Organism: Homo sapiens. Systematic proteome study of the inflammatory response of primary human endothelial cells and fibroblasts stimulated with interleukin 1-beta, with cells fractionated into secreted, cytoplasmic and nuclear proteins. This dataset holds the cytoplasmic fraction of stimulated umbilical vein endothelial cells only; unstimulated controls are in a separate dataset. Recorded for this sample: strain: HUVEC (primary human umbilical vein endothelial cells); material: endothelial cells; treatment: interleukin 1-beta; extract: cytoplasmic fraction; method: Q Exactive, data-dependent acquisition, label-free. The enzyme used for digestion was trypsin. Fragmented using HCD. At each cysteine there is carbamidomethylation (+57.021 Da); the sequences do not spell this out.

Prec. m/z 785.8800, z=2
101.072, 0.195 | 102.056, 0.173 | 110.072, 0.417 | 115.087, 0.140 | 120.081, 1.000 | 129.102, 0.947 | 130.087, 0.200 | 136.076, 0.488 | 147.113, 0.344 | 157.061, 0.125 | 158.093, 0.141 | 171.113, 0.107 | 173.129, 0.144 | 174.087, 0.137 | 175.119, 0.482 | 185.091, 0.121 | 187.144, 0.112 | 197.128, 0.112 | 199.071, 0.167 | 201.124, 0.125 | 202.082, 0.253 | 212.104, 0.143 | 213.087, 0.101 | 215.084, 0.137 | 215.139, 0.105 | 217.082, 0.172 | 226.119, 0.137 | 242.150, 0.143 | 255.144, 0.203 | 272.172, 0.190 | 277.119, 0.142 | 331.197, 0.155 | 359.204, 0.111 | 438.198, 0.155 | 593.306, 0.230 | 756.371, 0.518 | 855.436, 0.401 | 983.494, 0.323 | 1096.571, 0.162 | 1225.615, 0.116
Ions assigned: 101.072 (imm Q) | 102.056 (imm E) | 136.076 (imm Y) | 158.093 (y1-NH3) | 174.087 (a2) | 175.119 (y1) | 202.082 (b2) | 255.144 (y2-NH3) | 272.172 (y2) | 359.204 (y3) | 593.306 (y5) | 756.371 (y6) | 855.436 (y7) | 983.494 (y8) | 1096.571 (y9) | 1225.615 (y10)
Putative IDs:
1. NSGSELQVYYASPR, probability 99%
Modified residues: none
Theoretical neutral mass: 1569.7423 Da
Protein match: Cyclic AMP-dependent transcription factor ATF-6 alpha (ATF6, P18850)
Organism: Homo sapiens
Precursor neutral mass: 1569.745 Da
Residues whose order the peaks leave open: N1-S2, G3-S4, Y10-A11